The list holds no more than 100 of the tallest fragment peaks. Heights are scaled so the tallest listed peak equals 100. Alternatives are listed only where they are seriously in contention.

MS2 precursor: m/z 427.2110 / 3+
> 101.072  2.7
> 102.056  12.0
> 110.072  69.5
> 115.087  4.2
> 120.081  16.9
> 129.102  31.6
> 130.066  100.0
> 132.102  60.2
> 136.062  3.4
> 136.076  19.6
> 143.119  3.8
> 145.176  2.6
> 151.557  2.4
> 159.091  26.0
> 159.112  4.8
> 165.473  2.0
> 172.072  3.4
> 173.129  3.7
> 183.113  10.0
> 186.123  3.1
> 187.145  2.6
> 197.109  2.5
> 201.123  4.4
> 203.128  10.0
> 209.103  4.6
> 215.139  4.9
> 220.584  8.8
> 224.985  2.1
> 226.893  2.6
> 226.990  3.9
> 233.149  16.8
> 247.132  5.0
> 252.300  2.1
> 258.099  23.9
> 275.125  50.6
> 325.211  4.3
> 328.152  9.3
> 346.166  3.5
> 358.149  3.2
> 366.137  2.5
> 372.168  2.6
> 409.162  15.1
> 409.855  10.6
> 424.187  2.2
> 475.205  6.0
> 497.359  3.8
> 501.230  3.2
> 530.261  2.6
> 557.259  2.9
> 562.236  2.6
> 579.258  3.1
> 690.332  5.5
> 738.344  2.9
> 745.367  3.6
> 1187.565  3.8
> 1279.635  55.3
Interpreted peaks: 132.10 = y1 +L; 233.15 = y2 +T; 275.13 = b2 +HH; 346.17 = b3 +A; 475.21 = b4 +E; 562.24 = b5 +S; 690.33 = b6 +K; 215.14 = y2-H2O; 328.15 = b3-H2O; 247.13 = a2; 358.15 = internal-NGW; 102.06 = immonium E; 110.07 = immonium H; 159.09 = immonium W
Putative peptide: HHAESKNGWTL
Est. probability: 99%
Modified residues: none
Share of listed intensity explained: 41%
Backbone bonds with an ion: 7 of 10
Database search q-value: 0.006
Protein match: Oxysterol-binding protein 1 (OSBP, P22059)
Position in protein: 529-539
Protein's organism: Homo sapiens
Neutral mass: 1278.611 Da
Residues the ladder does not order: N7-W9

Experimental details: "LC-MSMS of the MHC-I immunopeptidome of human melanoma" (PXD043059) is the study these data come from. Sampled organism(s): Homo sapiens. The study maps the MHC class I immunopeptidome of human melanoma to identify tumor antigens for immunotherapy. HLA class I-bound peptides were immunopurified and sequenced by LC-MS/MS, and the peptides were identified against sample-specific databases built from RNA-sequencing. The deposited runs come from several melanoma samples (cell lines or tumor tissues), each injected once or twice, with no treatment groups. Conditions of this sample: extract: MHC class I immunoprecipitated peptides. Enzyme field: none; sample not digested. Spectrometer: orbitrap.